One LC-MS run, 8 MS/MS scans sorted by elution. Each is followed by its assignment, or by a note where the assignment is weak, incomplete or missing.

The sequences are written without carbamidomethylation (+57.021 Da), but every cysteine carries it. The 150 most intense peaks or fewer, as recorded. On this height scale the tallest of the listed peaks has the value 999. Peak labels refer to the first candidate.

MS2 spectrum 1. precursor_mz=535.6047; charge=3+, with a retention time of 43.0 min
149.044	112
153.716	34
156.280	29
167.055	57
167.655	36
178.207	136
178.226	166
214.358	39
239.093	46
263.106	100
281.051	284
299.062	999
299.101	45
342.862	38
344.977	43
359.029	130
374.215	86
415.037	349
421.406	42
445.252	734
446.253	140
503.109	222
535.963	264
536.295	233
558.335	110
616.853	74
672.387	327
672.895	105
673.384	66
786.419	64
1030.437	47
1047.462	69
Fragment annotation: {"374.215": "y3 +QAR", "445.252": "y4 +A", "558.335": "y5 +I", "672.387": "y6 +N", "786.419": "y7 +N", "1047.462": "b9", "1030.437": "b9-NH3", "446.253": "y4 isotope", "673.384": "y6 isotope"}
Assignment: [Acetyl]-SSK[GG]TASTNNIAQAR (90%)
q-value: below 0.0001
From protein: Guanine nucleotide-binding protein G(I)/G(S)/G(O) subunit gamma-12 (GNG12, Q9UBI6)
Measured neutral mass: 1603.792 Da

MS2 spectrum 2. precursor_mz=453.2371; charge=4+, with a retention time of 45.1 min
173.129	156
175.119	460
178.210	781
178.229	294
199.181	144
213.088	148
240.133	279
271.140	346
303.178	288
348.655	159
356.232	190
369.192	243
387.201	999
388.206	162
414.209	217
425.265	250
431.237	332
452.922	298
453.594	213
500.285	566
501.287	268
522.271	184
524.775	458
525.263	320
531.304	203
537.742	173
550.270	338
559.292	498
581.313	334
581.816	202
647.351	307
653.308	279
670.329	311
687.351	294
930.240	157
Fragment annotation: {"175.119": "y1 +R", "303.178": "y2 +Q", "431.237": "y3 +Q", "559.292": "y4 +Q", "687.351": "y5 +Q", "414.209": "y3-NH3", "670.329": "y5-NH3", "240.133": "b2-H2O", "387.201": "b3-H2O", "550.270": "b4-H2O", "388.206": "b3-H2O isotope"}
Assignment: EKFYEAK[GG]LQQQQR (80%); else EK[GG]FYEAKLQQQQR (5%)
From protein: Pericentriolar material 1 protein (PCM1, Q15154)
Measured neutral mass: 1808.919 Da

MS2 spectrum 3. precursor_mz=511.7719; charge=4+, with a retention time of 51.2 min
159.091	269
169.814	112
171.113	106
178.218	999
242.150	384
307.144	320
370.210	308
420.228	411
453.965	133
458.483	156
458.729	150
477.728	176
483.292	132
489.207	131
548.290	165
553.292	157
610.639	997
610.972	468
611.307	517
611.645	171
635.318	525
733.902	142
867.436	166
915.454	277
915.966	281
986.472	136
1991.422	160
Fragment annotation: {"307.144": "y2 +CK", "420.228": "y3 +I", "548.290": "y4 +Q", "635.318": "y5 +S", "242.150": "b2 +LQ", "370.210": "b3 +Q", "483.292": "b4 +I", "159.091": "immonium W"}
Assignment: LQQIK[GG]EKPSGWSQICK (60%); else LQQIKEK[GG]PSGWSQICK (30%)
From protein: Integrator complex subunit 2 (INTS2, Q9H0H0)
Measured neutral mass: 2043.058 Da

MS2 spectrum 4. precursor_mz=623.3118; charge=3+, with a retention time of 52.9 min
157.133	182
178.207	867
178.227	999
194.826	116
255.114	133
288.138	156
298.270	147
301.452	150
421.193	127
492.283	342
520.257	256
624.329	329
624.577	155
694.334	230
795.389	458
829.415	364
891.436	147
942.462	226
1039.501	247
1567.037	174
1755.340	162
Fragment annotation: {"492.283": "y4", "694.334": "y6 +SD", "795.389": "y7 +T", "942.462": "y8 +F", "1039.501": "y9 +P", "520.257": "y9++", "829.415": "b6"}
Assignment: K[GG]QTKNDPFTSDPFTK (45%); else KQTK[GG]NDPFTSDPFTK (45%)
From protein: Epidermal growth factor receptor substrate 15-like 1 (EPS15L1, Q9UBC2)
Measured neutral mass: 1866.914 Da

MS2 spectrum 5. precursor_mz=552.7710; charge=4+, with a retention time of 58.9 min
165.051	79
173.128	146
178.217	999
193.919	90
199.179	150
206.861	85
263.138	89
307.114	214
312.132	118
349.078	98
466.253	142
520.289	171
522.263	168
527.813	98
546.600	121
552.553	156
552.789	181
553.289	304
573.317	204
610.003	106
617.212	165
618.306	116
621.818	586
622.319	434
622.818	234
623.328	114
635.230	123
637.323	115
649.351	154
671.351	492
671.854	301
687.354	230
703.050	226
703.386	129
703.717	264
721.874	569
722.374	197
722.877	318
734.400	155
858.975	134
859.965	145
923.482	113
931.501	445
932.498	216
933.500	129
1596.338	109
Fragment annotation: {"520.289": "y3 +MK[GG]K", "931.501": "y7", "466.253": "y7++", "621.818": "y10++ +SSH", "671.351": "y11++ +V", "721.874": "y12++ +T", "635.230": "b6-H2O", "312.132": "int(SSH)", "622.319": "y10++ isotope", "622.818": "y10++ 2nd isotope", "671.854": "y11++ isotope", "722.374": "y12++ isotope", "722.877": "y12++ 2nd isotope", "932.498": "y7 isotope", "933.500": "y7 2nd isotope"}
Assignment: DGTESYLTVSSHPNSLMK[GG]K (75%); else DGTESYLTVSSHPNSLMKK[GG] (10%)
From protein: Serine/threonine-protein kinase PLK1 (PLK1, P53350)
Measured neutral mass: 2207.055 Da

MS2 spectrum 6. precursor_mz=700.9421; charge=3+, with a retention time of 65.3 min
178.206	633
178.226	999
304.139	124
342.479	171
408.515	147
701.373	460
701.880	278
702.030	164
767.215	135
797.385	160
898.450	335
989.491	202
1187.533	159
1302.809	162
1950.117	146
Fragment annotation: {"797.385": "y5", "898.450": "y6 +T", "1187.533": "y8 +CE", "767.215": "b6"}
Assignment: NCDDFDFCETCFK[GG]TK (80%); else NCDDFDFCETCFKTK[GG] (10%)
From protein: E3 ubiquitin-protein ligase HERC2 (HERC2, O95714)
Measured neutral mass: 2099.804 Da

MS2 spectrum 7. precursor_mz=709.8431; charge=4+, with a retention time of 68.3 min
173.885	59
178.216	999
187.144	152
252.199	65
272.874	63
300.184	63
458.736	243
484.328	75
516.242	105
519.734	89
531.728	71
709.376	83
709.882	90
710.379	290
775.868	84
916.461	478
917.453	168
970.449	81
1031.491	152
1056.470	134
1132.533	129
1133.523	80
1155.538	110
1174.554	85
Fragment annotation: {"916.461": "y7", "458.736": "y7++", "1031.491": "y8 +D", "516.242": "y8++", "1132.533": "y9 +T", "775.868": "y13++", "1056.470": "b11-H2O", "1155.538": "b12-H2O"}
Assignment: VGEAFHASSTSVLVDGFTDPSNNK[GG]SR (60%); else anything else (40%)
Measured neutral mass: 2835.343 Da

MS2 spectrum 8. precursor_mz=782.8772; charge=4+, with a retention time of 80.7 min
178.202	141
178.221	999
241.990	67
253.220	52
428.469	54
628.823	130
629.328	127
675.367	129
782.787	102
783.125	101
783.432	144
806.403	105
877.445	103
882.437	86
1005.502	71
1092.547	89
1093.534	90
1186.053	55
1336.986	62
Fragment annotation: {"675.367": "y7", "806.403": "y8 +M", "877.445": "y9 +A", "1005.502": "y11 +GA"}
Assignment: EVELNELEPEK[GG]QPMNAASGAAMSLAGAEK (60%); else anything else (40%)
Measured neutral mass: 3127.480 Da

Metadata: Sampled organism(s): Homo sapiens. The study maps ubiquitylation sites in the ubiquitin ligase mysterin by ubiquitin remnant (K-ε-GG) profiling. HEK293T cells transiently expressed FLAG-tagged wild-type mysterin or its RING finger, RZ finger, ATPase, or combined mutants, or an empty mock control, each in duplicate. Sample conditions: strain: HEK293T; material: cells; extract: K-ε-GG ubiquitin remnant peptide enrichment. Enzymatic digestion was performed using trypsin. The fragmentation method was HCD, and the measurements were made on Orbitrap Fusion Lumos.